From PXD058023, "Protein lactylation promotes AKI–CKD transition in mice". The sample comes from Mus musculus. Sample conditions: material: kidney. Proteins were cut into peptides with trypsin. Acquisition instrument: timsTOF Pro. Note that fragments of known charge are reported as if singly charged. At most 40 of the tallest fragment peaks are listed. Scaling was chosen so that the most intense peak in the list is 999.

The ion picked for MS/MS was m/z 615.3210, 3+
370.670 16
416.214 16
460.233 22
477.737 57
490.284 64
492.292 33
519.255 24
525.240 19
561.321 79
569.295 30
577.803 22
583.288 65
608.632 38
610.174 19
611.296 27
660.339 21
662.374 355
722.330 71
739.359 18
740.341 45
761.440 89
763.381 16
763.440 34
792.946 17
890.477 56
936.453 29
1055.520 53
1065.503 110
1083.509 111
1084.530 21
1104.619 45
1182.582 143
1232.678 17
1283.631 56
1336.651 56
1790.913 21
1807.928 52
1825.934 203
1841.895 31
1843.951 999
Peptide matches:
  EMTHLQK[hydroxyisobutyryl]EVTAIETK, highly likely, 90%
Chemical formula: C79H134N20O28S
Precursor error: +0.8 ppm
Explained intensity: 79%
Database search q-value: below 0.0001
From protein: Structural maintenance of chromosomes protein 1A (Smc1a, Q9CU62)
Observed mass: 1842.941 Da
Order taken from the database: E1-L5, I12-K15
Labelled peaks: 1843.951 [precursor]; 662.374 [y6]; 1182.582 [b9]; 1083.509 [b8]; 1065.503 [b8-H2O]; 761.440 [y7]; 561.321 [y5]; 722.330 [b6-H2O]; 583.288 [b9-NH3²⁺]; 490.284 [y4]; 477.737 [b7²⁺]; 1283.631 [b10]; 890.477 [y8]; 1336.651 [b11-H2O]; 1055.520 [a8]; 740.341 [b6]; 1104.619 [y9]; 936.453 [b7-H2O]; 1232.678 [y10]; 370.670 [b6²⁺]